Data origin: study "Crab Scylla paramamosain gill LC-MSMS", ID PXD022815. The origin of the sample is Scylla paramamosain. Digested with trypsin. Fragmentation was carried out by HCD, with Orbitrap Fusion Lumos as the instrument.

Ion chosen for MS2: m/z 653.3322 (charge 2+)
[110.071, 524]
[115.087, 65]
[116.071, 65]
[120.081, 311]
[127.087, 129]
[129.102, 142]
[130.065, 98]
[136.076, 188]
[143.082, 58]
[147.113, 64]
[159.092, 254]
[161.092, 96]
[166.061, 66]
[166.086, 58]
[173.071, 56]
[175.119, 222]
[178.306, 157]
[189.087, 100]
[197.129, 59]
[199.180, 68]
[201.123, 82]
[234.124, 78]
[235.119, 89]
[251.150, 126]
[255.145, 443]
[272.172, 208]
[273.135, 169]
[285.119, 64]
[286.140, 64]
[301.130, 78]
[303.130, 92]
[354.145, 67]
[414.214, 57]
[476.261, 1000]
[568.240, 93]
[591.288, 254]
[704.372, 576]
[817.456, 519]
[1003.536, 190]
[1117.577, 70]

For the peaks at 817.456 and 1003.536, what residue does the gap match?
Here the gap is 186.080, a match for tryptophan (W) with its residue mass of 186.079.

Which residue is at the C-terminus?
R (arginine).

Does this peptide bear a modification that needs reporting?
No, nothing to report.

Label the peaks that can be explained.
m/z 175.119: y1
m/z 272.172: y2
m/z 476.261: y4
m/z 591.288: y5
m/z 704.372: y6
m/z 817.456: y7
m/z 1003.536: y8
m/z 1117.577: y9
m/z 189.087: b2
m/z 303.130: b3
m/z 255.145: y2-17
m/z 285.119: b3-18
m/z 161.092: a2
m/z 273.135: int NW-28
m/z 286.140: int LDG
m/z 301.130: int NW
m/z 414.214: int NWL
m/z 120.081: Imm-F
m/z 159.092: Imm-W

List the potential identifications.
TSNWLLDGFPR, high, 99%